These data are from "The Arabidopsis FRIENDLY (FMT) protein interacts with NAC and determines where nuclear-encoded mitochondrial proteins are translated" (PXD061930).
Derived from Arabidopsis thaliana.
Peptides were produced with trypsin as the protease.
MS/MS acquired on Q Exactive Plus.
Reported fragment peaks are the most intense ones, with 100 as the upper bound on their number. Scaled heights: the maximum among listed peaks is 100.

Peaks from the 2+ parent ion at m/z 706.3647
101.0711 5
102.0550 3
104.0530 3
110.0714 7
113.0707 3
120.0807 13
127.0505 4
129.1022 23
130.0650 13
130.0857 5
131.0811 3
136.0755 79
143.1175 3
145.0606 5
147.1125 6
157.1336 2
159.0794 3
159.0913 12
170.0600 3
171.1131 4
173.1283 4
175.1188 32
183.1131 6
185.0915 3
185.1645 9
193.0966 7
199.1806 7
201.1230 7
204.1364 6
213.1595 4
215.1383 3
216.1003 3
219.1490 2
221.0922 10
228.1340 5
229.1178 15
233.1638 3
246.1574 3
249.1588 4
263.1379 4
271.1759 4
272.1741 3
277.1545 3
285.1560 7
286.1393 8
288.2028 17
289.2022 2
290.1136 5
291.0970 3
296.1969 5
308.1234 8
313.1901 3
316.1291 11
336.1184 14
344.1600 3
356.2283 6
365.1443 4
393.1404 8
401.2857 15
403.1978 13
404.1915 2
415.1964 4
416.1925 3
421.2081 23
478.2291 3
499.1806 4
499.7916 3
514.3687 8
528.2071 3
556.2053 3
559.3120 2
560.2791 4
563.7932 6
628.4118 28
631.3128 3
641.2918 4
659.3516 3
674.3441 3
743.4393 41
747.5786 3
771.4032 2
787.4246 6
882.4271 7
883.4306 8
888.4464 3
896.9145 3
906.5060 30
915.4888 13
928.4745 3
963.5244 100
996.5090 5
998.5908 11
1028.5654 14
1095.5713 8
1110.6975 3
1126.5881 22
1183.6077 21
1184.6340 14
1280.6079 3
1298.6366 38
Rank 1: LN[Deamidated]GYGYDNLILR
Match confidence: 0.99
Matched intensity: 55%
Bond coverage: 11 of 11
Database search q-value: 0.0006
Precursor neutral mass: 1410.715 Da
Residues whose order the peaks leave open: none
Explained peaks: 175.1188 -> y1 | 288.2028 -> y2 | 401.2857 -> y3 | 514.3687 -> y4 | 628.4118 -> y5 | 743.4393 -> y6 | 906.5060 -> y7 | 963.5244 -> y8 | 1126.5881 -> y9 | 563.7932 -> y9^2 | 1183.6077 -> y10 | 1298.6366 -> y11 | 229.1178 -> b2 | 286.1393 -> b3 | 271.1759 -> y2-NH3 | 201.1230 -> a2 | 193.0966 -> internal GY-CO | 221.0922 -> internal GY | 228.1340 -> internal NL | 336.1184 -> internal N[Deamidated]GY | 393.1404 -> internal YDN | 499.1806 -> internal YGYD | 136.0755 -> immonium Y